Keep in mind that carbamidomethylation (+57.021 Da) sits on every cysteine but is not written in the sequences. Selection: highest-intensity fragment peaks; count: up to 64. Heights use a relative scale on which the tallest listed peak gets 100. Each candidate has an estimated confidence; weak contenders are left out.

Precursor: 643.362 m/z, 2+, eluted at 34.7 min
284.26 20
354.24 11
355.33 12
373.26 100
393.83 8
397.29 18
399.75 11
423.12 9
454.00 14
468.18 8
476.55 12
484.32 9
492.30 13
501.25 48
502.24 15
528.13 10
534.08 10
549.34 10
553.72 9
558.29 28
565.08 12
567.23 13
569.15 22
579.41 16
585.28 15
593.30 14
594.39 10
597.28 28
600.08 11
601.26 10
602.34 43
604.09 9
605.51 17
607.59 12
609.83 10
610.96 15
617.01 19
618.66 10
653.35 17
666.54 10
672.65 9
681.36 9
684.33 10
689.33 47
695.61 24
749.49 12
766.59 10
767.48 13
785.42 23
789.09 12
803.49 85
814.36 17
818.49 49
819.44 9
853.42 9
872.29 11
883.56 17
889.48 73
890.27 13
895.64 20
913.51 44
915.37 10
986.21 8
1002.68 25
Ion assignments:
- 373.26: y3 +PTR
- 501.25: y4 +Q
- 602.34: y5 +T
- 689.33: y6 +S
- 818.49: y7 +E
- 889.48: y8 +A
- 1002.68: y9 +I
- 558.29: y10++ +L
- 284.26: b3 +AVL
- 397.29: b4 +I
- 597.28: b6 +AE
- 684.33: b7 +S
- 785.42: b8 +T
- 913.51: b9 +Q
- 585.28: y5-NH3
- 767.48: b8-H2O
- 502.24: y4 13C
- 819.44: y7 13C
Peptide: AVLIAESTQPTR 90%
PTMs: none
Bonds covered: 8 of 11
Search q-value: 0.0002

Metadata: Material from Sus scrofa domesticus was analysed. The sample: strain: Pietrain; material: ejaculated spermatozoa; health: mature fertile; fraction: gel band 3; extract: SDS extraction, SDS-PAGE in-gel tryptic digest. Digestion: trypsin. The instrument in this experiment was LTQ Orbitrap Velos; ions were fragmented by CID. Fragment m/z values are accurate only to about 0.5.